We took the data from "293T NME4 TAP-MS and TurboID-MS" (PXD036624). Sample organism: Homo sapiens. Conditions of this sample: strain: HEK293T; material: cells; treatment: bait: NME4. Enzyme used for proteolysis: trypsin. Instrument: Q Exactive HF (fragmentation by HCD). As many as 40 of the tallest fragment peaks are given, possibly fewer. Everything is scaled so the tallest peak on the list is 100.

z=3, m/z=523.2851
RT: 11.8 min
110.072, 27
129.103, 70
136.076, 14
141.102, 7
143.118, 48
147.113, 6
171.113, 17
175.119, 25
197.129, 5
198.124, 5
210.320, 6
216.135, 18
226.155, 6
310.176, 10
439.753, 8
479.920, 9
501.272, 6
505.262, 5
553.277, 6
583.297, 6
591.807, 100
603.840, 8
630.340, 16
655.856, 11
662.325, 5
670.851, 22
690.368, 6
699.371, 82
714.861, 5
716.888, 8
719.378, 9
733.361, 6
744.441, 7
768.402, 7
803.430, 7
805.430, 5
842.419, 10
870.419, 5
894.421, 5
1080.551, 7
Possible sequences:
  AVSKPSRPDMNPIR - 90%
Mods: none
Theoretical neutral mass: 1566.8300 Da
Error: +2.2 ppm
Backbone bonds with an ion: 6 of 13
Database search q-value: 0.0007
Protein's organism: Homo sapiens
Peaks accounted for:
  175.119 y1+ +R
  630.340 y5+
  842.419 y7+ +PD
  591.807 y10++ +PSR
  655.856 y11++ +K
  699.371 y12++ +S
  171.113 b2+ +AV
  690.368 y12-H2O++
  583.297 b11-H2O++
  143.118 a2+
  198.124 internal SK-H2O
  216.135 internal SK
  226.155 internal KP
  553.277 internal PSRPD